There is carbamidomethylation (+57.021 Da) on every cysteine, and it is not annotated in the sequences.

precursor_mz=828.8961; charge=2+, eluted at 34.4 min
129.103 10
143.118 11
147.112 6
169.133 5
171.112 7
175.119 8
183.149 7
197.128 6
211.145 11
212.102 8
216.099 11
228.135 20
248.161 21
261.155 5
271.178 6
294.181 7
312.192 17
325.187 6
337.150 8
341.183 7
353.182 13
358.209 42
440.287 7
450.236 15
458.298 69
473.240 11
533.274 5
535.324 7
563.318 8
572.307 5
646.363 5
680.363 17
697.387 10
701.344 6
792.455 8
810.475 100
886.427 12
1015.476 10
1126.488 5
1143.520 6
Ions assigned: 129.10 (y1-H2O+), 143.12 (a2+), 147.11 (y1+), 171.11 (b2+), 216.10 (GAS internal), 228.14 (b3+), 261.16 (y2+), 341.18 (y3-NH3+), 358.21 (y3+), 473.24 (y4+), 572.31 (y5+), 701.34 (y6+), 886.43 (y9+), 1015.48 (y10+), 1126.49 (y11-NH3+), 1143.52 (y11+)
Peptide call: AVGASQQEGGAEVDPNK (confidence 99%)
Modified residues: none; Theoretical neutral mass: 1655.7751 Da; Species: Caenorhabditis elegans; Peptide ends: one end was not made by the enzyme; Stretches of unproven order: A1-V2, A4-Q6, G9-A11

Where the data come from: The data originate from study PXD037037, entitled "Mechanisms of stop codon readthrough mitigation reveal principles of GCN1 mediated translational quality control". Species listed for the study: Caenorhabditis elegans and Homo sapiens. Proteolysis was carried out with trypsin. Instrument: Q Exactive HF (fragmentation by HCD).